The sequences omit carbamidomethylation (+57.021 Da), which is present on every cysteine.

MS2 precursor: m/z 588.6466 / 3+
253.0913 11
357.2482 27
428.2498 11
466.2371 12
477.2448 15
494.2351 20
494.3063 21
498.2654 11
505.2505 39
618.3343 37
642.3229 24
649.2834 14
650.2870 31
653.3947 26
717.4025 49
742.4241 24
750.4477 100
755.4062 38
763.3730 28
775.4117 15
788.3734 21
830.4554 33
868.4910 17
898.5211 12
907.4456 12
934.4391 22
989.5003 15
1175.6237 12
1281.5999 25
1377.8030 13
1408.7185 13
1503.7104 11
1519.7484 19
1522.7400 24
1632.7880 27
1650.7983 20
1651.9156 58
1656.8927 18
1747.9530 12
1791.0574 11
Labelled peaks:
717.4025,b6
505.2505,b4
618.3343,b5
934.4391,y7
498.2654,y4
Sequence: RSNFLVLCYLHDVK
Est. probability: 90%
Molecular formula: C80H126N22O21S
Precursor mass error: -0.5 ppm
Bonds covered: 5 of 13
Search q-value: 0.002
From protein: Prolyl endopeptidase (Prep, Q9QUR6)
Protein positions: 345-358
Protein's organism: Mus musculus
Neutral mass: 1762.918 Da
Peptide ends: one end was not made by the enzyme

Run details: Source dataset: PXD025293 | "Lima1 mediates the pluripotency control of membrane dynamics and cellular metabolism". The sample was obtained from Mus musculus. The peptides come from proteins digested with trypsin. Data acquired on timsTOF Pro. The peak lists were processed by MaxQuant, which moves fragments of known charge to their 1+ m/z.